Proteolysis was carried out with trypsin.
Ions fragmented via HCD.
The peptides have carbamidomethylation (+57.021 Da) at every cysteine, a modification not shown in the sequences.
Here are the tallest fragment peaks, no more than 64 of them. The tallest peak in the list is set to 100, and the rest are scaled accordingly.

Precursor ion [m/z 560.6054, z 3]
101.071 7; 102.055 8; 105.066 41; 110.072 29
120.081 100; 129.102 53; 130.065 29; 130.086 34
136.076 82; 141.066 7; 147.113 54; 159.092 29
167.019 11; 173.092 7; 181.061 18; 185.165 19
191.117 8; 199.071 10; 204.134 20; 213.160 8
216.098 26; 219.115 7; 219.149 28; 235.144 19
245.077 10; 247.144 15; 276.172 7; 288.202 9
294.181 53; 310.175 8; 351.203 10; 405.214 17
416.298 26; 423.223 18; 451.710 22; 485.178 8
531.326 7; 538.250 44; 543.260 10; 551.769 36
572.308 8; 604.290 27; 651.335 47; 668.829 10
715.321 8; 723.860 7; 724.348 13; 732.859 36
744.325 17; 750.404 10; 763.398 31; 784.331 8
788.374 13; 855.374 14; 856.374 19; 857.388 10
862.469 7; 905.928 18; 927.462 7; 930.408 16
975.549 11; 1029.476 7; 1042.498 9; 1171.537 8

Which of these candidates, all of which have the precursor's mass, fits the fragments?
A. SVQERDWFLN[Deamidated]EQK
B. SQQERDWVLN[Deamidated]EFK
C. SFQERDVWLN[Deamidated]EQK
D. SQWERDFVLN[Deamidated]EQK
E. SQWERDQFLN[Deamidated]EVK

Best fit: B
b and y ions matched: 1 for A, 12 for B, 1 for C, 3 for D and 5 for E.

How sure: high
Annotation: 101.071 (imm. Q), 102.055 (imm. E), 120.081 (imm. F), 129.102 (y1-H2O), 130.086 (y1-NH3), 147.113 (y1), 159.092 (imm. W), 185.165 (internal-VL-CO), 199.071 (b2-NH3), 213.160 (internal-VL), 216.098 (b2), 245.077 (internal-N[Deamidated]E), 276.172 (y2-H2O), 294.181 (y2), 405.214 (y3-H2O), 423.223 (y3), 538.250 (y4), 651.335 (y5), 668.829 (y10²⁺), 723.860 (y11-H2O²⁺), 724.348 (y11-NH3²⁺), 732.859 (y11²⁺), 744.325 (b6), 750.404 (y6), 788.374 (y12-NH3²⁺), 930.408 (b7), 1029.476 (b8)